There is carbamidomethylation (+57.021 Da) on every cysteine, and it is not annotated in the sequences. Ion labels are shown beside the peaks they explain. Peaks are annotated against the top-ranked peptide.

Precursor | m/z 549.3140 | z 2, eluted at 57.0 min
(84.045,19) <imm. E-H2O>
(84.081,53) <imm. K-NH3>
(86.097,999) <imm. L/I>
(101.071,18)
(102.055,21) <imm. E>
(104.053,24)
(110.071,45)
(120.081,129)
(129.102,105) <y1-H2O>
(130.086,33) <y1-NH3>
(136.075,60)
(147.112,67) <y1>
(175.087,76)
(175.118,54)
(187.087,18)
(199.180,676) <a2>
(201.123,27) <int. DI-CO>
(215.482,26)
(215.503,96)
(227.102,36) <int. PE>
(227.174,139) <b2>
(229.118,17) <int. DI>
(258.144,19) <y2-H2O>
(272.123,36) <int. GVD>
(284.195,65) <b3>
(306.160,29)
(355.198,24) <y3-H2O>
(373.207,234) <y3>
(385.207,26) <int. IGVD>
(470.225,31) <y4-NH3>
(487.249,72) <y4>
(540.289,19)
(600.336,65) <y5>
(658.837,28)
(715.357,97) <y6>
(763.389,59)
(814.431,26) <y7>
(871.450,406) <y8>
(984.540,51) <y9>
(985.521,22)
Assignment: IIGVDINPEK
Probability: 0.99
Lower-ranked matches: none
PTMs: none
Monoisotopic mass: 1096.6128 Da
Precursor error: +0.6 ppm
Cleavages seen: 8 of 9
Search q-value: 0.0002
Residues whose order the peaks leave open: P8-E9

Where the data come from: For digestion, trypsin was used. The fragmentation method was HCD, and the measurements were made on Q Exactive HF-X.